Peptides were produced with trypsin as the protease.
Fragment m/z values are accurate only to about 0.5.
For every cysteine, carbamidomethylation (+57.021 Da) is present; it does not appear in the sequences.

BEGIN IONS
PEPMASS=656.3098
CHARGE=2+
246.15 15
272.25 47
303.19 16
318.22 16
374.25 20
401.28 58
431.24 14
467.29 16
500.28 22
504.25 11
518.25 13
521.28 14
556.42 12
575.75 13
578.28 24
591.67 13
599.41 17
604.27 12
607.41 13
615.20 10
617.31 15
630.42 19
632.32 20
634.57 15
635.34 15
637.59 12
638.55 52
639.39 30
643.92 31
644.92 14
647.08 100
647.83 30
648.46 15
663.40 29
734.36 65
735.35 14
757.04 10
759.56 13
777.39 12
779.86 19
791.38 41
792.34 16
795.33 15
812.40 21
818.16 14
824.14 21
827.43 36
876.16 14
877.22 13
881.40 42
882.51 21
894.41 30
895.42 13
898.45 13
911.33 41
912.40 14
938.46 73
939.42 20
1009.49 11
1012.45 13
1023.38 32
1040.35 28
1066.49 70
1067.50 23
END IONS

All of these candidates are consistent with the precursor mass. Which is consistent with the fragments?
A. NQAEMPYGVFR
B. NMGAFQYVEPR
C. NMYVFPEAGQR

NMGAFQYVEPR, option B. How many b and y ions does each candidate match? 1 for A, 16 for B and 7 for C.

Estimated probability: 99%
Matched peaks: 246.15 b2 | 272.25 y2 | 303.19 b3 | 374.25 b4 | 401.28 y3 | 500.28 y4 | 504.25 b5-NH3 | 521.28 b5 | 599.41 y10++ | 632.32 b6-NH3 | 647.08 precursor-H2O++ | 663.40 y5 | 791.38 y6 | 792.34 y6 iso1 | 795.33 b7-NH3 | 812.40 b7 | 911.33 b8 | 912.40 b8 iso1 | 938.46 y7 | 939.42 y7 iso1 | 1009.49 y8 | 1040.35 b9 | 1066.49 y9 | 1067.50 y9 iso1